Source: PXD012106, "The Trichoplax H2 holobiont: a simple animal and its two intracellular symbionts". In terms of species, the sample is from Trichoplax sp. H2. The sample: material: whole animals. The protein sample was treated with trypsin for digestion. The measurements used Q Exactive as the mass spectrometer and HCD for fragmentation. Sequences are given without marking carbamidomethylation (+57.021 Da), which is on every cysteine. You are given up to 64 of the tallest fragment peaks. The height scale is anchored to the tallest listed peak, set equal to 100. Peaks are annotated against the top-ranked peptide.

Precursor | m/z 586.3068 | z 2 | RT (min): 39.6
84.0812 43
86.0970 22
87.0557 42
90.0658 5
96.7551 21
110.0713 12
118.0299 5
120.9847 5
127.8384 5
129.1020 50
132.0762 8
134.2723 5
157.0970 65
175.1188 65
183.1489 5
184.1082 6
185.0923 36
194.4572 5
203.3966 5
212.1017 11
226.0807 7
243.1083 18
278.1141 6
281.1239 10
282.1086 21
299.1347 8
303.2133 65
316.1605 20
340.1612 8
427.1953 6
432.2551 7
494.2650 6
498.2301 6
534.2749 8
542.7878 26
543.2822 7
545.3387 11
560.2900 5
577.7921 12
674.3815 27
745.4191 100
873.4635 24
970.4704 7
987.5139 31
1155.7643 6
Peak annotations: immonium K-NH3 (84.0812) | immonium L/I (86.0970) | immonium N (87.0557) | a2+ (157.0970) | y1+ (175.1188) | internal PN-CO (184.1082) | b2+ (185.0923) | internal PN (212.1017) | internal NQ (243.1083) | b3-H2O+ (281.1239) | b3-NH3+ (282.1086) | b3+ (299.1347) | y2+ (303.2133) | internal PNQ (340.1612) | b4+ (427.1953) | y3+ (432.2551) | y8++ (494.2650) | b5+ (498.2301) | y9-NH3++ (534.2749) | y9++ (542.7878) | y4+ (545.3387) | prec-NH3++ (577.7921) | y5+ (674.3815) | y6+ (745.4191) | y8+ (987.5139)
Peptide: SPNQAELEKR (very high, 99%)
PTMs: none
Chemical formula: C48H82N16O18
Matched intensity: 76%
Protein match: guanylate kinase (TRIADDRAFT_50000, B3RRU9)
Residues: 123-132
Neutral mass: 1170.599 Da
Order not fixed by the main ion series: none